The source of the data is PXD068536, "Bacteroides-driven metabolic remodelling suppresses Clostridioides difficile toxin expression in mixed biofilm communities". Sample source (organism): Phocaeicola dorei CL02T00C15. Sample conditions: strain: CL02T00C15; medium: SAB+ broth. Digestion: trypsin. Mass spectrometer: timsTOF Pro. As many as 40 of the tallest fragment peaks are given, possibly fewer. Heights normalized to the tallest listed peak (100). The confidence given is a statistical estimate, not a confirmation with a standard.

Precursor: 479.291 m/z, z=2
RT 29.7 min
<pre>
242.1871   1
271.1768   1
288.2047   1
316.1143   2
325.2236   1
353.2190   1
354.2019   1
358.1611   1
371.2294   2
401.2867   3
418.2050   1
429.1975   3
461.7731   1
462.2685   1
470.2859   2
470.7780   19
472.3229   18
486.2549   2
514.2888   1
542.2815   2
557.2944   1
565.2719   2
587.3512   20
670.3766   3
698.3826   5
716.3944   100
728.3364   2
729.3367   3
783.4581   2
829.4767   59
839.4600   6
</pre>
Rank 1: KLEELGIR, probability 0.90; else KLEEGLIR, probability 0.10
The order of two neighbouring residues is in doubt.
Intensity explained: 82% | From protein: Glycosyltransferase (RVH45_01535, A0AAE4LPY7) | Protein positions: 32-39 | Organism: Phocaeicola dorei | Precursor neutral mass: 956.567 Da | Residues whose order the peaks leave open: E4-G6
Marked peaks for the leading candidate: 716.39 -> y6; 829.48 -> y7; 587.35 -> y5; 470.78 -> p-NH3++; 698.38 -> y6-H2O; 670.38 -> b6; 429.20 -> int. EELG; 371.23 -> b3; 470.29 -> p-H2O++; 783.46 -> b7; 288.20 -> y2; 271.18 -> y2-NH3; 354.20 -> b3-NH3; 242.19 -> b2; 353.22 -> b3-H2O